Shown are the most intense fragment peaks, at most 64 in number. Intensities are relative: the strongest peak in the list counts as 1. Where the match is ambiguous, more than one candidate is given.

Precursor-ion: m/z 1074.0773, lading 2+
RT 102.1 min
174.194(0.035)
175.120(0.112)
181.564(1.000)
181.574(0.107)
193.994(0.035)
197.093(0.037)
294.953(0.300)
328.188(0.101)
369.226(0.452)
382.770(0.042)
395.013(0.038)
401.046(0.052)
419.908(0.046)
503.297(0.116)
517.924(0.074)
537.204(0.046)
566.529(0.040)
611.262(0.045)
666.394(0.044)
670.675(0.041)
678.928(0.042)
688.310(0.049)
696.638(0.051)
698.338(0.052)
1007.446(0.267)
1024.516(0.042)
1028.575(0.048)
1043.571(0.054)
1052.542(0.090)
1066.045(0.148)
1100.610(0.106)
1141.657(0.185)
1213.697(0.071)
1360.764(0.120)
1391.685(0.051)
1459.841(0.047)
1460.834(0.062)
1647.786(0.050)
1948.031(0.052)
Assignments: [(175.12, "y1"), (328.19, "internal DLV"), (369.23, "y3"), (688.31, "b7"), (1100.61, "y10"), (1213.70, "y11"), (1360.76, "y12"), (1459.84, "y13"), (1460.83, "y13 13C")]
Peptide candidates:
1) ATAESDLVFLGLIGIYDPPR, 90%
Modifications: none
Calculated monoisotopic mass: 2146.1310 Da
Precursor error: +4.2 ppm
Share of listed intensity explained: 26%
Backbone bonds with an ion: 6 of 19
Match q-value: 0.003
Precursor neutral mass: 2146.140 Da
Order not shown by the fragments: A1-L7, G11-D17

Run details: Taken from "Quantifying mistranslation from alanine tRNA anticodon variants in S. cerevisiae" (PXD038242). Derived from Saccharomyces cerevisiae. Protein digestion was performed with trypsin. Fragmentation: HCD; instrument: Orbitrap Eclipse.